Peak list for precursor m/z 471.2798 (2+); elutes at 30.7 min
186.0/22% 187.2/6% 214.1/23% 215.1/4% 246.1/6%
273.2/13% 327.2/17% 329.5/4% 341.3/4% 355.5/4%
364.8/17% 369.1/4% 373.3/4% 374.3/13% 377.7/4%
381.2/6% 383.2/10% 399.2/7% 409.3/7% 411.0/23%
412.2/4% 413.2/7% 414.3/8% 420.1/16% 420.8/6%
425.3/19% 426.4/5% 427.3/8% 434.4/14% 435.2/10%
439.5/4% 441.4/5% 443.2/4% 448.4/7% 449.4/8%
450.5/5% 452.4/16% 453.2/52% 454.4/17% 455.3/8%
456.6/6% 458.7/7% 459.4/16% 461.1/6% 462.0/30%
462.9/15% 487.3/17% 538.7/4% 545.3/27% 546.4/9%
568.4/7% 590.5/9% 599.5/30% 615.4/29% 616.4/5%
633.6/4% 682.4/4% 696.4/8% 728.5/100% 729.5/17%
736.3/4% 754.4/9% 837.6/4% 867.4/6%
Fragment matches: y2 = 246.1 | y3 = 374.3 | y4 = 487.3 | y5 = 615.4 | y6 = 728.5 | y6^2 = 364.8 | y7^2 = 414.3 | b2 = 214.1 | b3 = 327.2 | b4 = 455.3 | b5 = 568.4 | b6 = 696.4 | a2 = 186.0 | a4 = 427.3 | precursor-18^2 = 462.0 | y5 iso1 = 616.4 | y6 iso1 = 729.5
Matches: {"NVLQLQAR": "near certain, 99%"}
Calculated monoisotopic mass: 940.5454 Da
Mass error: -0.4 ppm
Cleavages seen: 6 of 7
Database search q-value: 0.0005
Observed mass: 940.545 Da

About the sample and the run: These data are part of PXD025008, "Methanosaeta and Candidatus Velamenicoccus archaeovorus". Sample conditions: run type: fraction series; organism: Methanosaeta and Candidatus Velamenicoccus archaeovorus (enrichment culture); material: cells; medium: methanogenic medium with limonene as carbon source; fraction: gel slice 02. The protein sample was treated with trypsin for digestion. Peptides were fragmented with CID and the spectra were recorded on LTQ Orbitrap Velos. Fragment m/z values are accurate only to about 0.5.